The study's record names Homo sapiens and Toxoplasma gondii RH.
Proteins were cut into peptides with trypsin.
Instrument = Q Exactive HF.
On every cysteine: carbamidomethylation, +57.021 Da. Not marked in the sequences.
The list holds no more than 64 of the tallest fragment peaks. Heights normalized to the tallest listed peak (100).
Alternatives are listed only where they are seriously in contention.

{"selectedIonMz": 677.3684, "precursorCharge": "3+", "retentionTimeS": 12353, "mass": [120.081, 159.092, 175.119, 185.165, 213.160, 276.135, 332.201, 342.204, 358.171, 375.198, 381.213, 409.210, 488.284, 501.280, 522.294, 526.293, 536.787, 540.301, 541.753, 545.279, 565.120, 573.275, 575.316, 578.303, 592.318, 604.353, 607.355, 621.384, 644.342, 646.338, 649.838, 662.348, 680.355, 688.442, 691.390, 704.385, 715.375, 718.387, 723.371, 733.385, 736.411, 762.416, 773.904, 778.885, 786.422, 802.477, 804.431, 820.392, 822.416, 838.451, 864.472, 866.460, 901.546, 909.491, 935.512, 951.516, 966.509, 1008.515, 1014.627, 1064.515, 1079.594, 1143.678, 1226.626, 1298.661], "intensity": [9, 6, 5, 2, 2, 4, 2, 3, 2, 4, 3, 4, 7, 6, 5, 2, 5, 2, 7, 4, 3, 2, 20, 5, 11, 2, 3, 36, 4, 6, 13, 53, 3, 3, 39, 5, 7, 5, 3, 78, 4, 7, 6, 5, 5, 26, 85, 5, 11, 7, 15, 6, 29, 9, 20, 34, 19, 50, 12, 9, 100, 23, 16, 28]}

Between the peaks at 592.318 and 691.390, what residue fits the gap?
The step is 99.072; valine (V) has residue mass 99.068 and matches it.

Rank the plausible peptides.
IGAVHNVIFAGFAASSLAER 99%

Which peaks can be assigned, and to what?
175.119 = y(1), 375.198 = y(3), 488.284 = y(4), 575.316 = y(5), 662.348 = y(6), 733.385 = y(7), 1008.515 = y(10), 1226.626 = y(12), 592.318 = b(6), 691.390 = b(7), 1079.594 = b(11), 540.301 = b(11)++, 358.171 = y(3)-NH3, 644.342 = y(6)-H2O, 715.375 = y(7)-H2O, 185.165 = internal-VI-CO, 213.160 = internal-VI, 276.135 = internal-FAG, 120.081 = F immonium

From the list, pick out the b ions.
b6, b7 and b11.

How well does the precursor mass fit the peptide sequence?
Calculation gives m/z 677.3654, hence an error of +4.4 ppm.